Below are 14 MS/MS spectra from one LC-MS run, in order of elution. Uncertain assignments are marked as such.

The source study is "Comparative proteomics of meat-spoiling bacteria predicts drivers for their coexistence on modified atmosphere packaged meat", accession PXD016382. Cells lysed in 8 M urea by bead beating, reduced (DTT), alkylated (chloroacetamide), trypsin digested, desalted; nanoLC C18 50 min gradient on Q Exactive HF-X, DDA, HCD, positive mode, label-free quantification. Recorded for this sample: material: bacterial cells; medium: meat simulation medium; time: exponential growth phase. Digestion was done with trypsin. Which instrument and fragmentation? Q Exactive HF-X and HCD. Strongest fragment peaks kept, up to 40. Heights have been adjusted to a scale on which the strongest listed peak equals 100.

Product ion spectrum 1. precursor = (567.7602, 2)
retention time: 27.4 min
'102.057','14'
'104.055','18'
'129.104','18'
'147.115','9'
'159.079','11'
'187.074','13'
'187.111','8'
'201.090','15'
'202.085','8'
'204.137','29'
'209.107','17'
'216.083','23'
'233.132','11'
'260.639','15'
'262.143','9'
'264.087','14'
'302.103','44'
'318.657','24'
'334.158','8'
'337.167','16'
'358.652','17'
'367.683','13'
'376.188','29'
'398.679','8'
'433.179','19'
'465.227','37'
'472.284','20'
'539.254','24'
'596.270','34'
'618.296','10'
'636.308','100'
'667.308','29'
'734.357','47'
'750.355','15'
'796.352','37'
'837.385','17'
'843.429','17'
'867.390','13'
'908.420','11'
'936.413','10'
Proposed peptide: C(cam)MENQPIDK
Confidence: probable, 90%
Assignments:
147.12,y1
262.14,y2
472.28,y4
843.43,y7
264.09,a2
104.06,imm. M

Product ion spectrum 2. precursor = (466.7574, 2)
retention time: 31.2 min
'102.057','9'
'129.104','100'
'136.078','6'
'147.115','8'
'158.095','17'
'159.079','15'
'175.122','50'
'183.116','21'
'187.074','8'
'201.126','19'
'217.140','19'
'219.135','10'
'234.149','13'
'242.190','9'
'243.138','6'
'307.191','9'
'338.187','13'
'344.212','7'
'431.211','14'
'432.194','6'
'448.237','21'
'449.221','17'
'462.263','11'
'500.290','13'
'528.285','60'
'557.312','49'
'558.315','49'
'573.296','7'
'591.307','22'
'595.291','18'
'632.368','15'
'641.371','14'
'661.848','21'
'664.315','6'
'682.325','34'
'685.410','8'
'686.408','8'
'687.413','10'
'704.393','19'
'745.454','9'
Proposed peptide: EVIEEVSK
Confidence: probable, 90%
Assignments:
147.12,y1
234.15,y2
462.26,y4
591.31,y5
704.39,y6
129.10,y1-H2O
573.30,y5-H2O
102.06,a1
201.13,a2

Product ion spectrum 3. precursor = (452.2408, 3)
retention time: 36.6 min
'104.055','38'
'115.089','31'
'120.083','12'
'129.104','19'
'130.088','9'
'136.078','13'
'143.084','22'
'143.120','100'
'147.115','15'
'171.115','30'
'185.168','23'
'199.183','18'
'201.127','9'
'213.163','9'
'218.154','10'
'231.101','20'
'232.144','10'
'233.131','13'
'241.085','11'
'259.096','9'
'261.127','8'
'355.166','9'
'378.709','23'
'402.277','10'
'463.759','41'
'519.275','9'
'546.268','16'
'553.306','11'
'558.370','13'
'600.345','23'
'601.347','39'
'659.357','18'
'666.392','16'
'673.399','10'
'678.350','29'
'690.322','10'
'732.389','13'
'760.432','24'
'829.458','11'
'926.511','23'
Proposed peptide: AVEEPYLDKYK
Confidence: secure, 99%
Assignments:
147.12,y1
553.31,y4
666.39,y5
829.46,y6
926.51,y7
463.76,y7++
171.12,b2
129.10,y1-H2O
130.09,y1-NH3
519.28,y8-H2O++
143.12,a2
136.08,imm. Y

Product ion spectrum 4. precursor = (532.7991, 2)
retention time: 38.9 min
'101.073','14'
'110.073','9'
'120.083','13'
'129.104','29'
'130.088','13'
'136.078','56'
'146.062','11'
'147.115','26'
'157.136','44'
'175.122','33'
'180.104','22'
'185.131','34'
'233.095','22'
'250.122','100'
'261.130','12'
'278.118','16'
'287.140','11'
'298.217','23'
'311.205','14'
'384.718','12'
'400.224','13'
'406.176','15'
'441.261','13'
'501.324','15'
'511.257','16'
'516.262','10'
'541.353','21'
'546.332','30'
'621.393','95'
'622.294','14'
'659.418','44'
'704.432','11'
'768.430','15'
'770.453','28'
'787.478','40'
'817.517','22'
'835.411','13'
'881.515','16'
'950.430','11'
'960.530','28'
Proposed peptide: NYQLTNAIK
Confidence: secure, 99%
Assignments:
147.12,y1
546.33,y5
659.42,y6
787.48,y7
278.12,b2
406.18,b3
129.10,y1-H2O
130.09,y1-NH3
770.45,y7-NH3
250.12,a2
287.14,int. TNA
400.22,int. LTNA
101.07,imm. Q
136.08,imm. Y

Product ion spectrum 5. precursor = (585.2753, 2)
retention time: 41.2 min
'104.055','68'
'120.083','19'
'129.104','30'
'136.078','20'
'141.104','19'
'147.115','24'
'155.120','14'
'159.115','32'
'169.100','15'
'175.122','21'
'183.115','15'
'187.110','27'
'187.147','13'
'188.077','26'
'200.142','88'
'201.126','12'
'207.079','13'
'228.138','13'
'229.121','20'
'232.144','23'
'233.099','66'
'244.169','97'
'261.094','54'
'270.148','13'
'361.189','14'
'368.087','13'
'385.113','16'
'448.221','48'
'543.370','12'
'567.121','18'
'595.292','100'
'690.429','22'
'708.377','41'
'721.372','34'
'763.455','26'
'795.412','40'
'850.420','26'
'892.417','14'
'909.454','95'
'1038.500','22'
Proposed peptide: MENSLFSEGR
Confidence: secure, 99%
Assignments:
175.12,y1
232.14,y2
361.19,y3
448.22,y4
595.29,y5
708.38,y6
795.41,y7
909.45,y8
1038.50,y9
261.09,b2
233.10,a2
183.12,int. SL-H2O
201.13,int. SL
104.06,imm. M
120.08,imm. F

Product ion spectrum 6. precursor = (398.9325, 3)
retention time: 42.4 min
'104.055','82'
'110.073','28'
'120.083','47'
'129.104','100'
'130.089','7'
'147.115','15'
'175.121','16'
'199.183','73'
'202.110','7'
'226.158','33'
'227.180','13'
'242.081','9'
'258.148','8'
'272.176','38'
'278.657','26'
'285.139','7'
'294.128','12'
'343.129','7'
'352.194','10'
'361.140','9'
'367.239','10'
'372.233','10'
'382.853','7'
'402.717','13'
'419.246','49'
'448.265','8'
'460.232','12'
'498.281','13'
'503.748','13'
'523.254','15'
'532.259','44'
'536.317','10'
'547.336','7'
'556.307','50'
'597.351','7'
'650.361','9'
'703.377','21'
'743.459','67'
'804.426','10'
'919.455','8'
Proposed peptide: IIPKPVVAMVK
Confidence: probable, 90%
Assignments:
147.12,y1
448.27,y4
547.34,y5
743.46,y7
372.23,y7++
227.18,b2
129.10,y1-H2O
130.09,y1-NH3
199.18,a2
367.24,int. PVVA
498.28,int. PVVAM
597.35,int. PVVAMV
104.06,imm. M
Probable second peptide in the scan: MGSDTFHFPR (3+), giving y1 175.12, y2 272.18, y3 419.25, y4 556.31, y5 703.38, y6 804.43, y7 919.46

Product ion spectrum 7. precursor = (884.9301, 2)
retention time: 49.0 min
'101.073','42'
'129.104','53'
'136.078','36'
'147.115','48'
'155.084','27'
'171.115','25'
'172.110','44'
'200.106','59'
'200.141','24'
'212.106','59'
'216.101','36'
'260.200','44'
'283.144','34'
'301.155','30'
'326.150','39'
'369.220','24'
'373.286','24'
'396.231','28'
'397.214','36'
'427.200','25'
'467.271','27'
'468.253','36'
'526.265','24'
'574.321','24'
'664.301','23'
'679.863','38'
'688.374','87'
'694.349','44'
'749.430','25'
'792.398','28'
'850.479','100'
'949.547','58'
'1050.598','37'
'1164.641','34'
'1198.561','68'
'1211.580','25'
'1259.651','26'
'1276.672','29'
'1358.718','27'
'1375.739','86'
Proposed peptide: GLANTNPMEFPAYSEK
Confidence: probable, 90%
Assignments:
147.12,y1
694.35,y6
1198.56,y10
171.12,b2
136.08,imm. Y

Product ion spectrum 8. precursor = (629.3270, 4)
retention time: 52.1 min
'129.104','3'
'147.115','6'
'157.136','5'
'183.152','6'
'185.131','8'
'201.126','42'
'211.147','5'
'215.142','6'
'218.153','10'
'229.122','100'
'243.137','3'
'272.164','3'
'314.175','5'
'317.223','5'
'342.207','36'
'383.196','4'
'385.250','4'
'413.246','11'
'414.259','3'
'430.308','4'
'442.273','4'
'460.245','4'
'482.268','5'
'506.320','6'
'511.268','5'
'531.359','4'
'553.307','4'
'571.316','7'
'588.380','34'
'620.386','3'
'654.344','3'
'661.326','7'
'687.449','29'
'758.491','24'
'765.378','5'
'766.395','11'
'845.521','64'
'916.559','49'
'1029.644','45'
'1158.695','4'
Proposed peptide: EIFHQQLSPIVDAFDKGEPTDK
Confidence: uncertain, 60%
Assignments:
147.12,y1
460.25,y4
661.33,y12++
766.40,y14++
511.27,y14+++
243.14,b2
129.10,y1-H2O
765.38,b6-H2O
383.20,b6-H2O++
215.14,a2
Probable second peptide in the scan: VELASAVGTLVAK (2+), giving y2 218.15, b2 229.12, y3 317.22, b3 342.21, b4 413.25, y4 430.31, y5 531.36, b6 571.32, y6 588.38, y7 687.45, y8 758.49, y9 845.52, y10 916.56, y11 1029.64, y12 1158.70

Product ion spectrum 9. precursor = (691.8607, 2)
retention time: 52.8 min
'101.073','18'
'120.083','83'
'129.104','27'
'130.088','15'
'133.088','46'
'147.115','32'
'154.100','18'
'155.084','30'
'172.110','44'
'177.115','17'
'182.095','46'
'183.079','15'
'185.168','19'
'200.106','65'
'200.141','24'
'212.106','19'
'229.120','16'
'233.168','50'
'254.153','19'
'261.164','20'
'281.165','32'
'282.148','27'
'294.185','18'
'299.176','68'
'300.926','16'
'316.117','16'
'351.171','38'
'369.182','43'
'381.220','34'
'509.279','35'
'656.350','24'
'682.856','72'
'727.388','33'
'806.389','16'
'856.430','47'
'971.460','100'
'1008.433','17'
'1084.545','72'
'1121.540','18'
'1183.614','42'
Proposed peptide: QAVIDEAFQSFK
Confidence: secure, 99%
Assignments:
147.12,y1
294.19,y2
381.22,y3
509.28,y4
656.35,y5
727.39,y6
856.43,y7
971.46,y8
1084.55,y9
1183.61,y10
200.11,b2
299.18,b3
129.10,y1-H2O
130.09,y1-NH3
182.10,b2-H2O
183.08,b2-NH3
281.17,b3-H2O
282.15,b3-NH3
101.07,a1
172.11,a2
682.86,precursor-H2O++
229.12,int. ID
316.12,int. DEA
120.08,imm. F

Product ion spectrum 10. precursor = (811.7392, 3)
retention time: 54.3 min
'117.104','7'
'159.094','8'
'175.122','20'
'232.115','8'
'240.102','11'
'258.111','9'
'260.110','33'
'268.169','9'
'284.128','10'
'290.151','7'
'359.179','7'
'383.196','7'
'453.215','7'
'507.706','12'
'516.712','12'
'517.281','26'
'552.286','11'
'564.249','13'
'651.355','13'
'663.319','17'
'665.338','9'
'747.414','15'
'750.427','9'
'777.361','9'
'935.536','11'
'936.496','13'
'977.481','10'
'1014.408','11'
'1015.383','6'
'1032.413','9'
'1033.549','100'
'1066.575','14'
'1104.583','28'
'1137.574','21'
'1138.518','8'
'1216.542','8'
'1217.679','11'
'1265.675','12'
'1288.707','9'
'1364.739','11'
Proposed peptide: EQWNDGSNTLAIAPGEVVVYDR
Confidence: secure, 99%
Assignments:
175.12,y1
290.15,y2
453.22,y3
552.29,y4
651.36,y5
750.43,y6
936.50,y8
1033.55,y9
517.28,y9++
1104.58,y10
1217.68,y11
1288.71,y12
258.11,b2
1032.41,b9
1216.54,b11
240.10,b2-H2O
1014.41,b9-H2O
1015.38,b9-NH3
284.13,int. PGE
383.20,int. PGEV
159.09,imm. W
Probable second peptide in the scan: VC(cam)VQAMTFELAVQK (2+), giving b2 260.11, b3 359.18, y8 935.54, y9 1066.58, y11 1265.68, y12 1364.74

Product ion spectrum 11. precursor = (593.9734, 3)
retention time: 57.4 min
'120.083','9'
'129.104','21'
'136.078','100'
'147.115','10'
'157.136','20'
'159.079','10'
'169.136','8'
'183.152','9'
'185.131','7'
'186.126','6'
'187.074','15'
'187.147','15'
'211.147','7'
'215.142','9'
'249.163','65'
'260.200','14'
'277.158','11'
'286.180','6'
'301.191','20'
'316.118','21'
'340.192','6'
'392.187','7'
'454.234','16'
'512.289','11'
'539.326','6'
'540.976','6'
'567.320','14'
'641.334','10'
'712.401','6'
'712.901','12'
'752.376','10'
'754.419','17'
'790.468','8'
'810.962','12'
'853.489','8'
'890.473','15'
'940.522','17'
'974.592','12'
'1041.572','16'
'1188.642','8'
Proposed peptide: YLDAEFTSVLEHDLK
Confidence: secure, 99%
Assignments:
147.12,y1
260.20,y2
512.29,y4
641.33,y5
754.42,y6
853.49,y7
940.52,y8
1041.57,y9
1188.64,y10
752.38,y13++
277.16,b2
392.19,b3
129.10,y1-H2O
249.16,a2
159.08,int. DA-CO
187.07,int. DA
316.12,int. DAE
120.08,imm. F
136.08,imm. Y

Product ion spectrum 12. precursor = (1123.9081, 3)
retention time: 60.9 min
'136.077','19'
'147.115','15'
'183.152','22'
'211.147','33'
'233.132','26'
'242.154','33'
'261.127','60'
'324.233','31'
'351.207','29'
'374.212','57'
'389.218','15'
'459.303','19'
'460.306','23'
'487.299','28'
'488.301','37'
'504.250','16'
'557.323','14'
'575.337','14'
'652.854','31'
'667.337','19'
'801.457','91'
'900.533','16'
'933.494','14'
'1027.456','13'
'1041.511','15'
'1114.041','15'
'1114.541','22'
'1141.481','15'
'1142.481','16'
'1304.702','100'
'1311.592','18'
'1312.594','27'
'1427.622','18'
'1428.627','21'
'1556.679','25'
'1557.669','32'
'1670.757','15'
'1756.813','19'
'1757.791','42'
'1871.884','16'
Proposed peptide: IQFFLSQNFHVAEAFTGQPGSYVPVSETIR
Confidence: uncertain, 60%
Assignments:
801.46,y7
900.53,y8
1304.70,y12
652.85,y12++
242.15,b2
389.22,b3
504.25,int. PGSYV
136.08,imm. Y

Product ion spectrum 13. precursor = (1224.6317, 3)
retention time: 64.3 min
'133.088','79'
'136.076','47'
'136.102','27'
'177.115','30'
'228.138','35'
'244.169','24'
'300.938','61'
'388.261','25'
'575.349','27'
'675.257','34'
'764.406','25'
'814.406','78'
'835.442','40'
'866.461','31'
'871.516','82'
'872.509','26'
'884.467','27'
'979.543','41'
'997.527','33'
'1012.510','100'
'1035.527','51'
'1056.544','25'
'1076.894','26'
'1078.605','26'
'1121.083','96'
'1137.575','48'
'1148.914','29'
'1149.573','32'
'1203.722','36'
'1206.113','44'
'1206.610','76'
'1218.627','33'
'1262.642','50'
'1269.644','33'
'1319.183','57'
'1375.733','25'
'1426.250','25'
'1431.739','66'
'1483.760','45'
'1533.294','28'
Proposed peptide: LNTDYVDTLLLHRPDTLMEPAEVAEAFNDLQK
Confidence: probable, 90%
Assignments:
388.26,y3
764.41,y6
835.44,y7
1035.53,y9
1431.74,y13
1137.58,y20++
1206.11,y21++
1262.64,y22++
1375.73,y24++
1426.25,y25++
1483.76,y26++
1533.29,y27++
1148.91,y30+++
228.14,b2
1056.54,b18++
1121.08,b19++
1269.64,b22++
1319.18,b23++
1218.63,precursor-H2O+++
136.08,imm. Y
1206.61,y21++ M+1

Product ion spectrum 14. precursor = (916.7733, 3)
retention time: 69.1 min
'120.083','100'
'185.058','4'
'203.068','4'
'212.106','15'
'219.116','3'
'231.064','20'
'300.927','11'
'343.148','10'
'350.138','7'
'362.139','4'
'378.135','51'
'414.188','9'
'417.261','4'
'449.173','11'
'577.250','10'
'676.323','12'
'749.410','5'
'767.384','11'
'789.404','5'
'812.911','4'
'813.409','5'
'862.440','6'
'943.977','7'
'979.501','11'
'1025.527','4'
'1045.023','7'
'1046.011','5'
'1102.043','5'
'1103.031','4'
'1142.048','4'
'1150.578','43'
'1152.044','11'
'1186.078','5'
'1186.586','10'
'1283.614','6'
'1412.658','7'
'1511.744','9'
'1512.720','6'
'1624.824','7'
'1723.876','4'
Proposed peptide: DDFAPNMAYVIVEEEFENFANRK
Confidence: secure, 99%
Assignments:
417.26,y3
749.41,y6
1025.53,y8
1283.61,y10
1412.66,y11
1511.74,y12
1624.82,y13
812.91,y13++
1723.88,y14
862.44,y14++
943.98,y15++
979.50,y16++
1045.02,y17++
1102.04,y18++
1150.58,y19++
1186.08,y20++
231.06,b2
378.14,b3
449.17,b4
1142.05,y19-NH3++
203.07,a2
350.14,a3
212.11,int. PN
219.12,int. FA
343.15,int. PNM
414.19,int. APNM
577.25,int. PNMAY
676.32,int. PNMAYV
120.08,imm. F
813.41,y13++ M+1
1186.59,y20++ M+1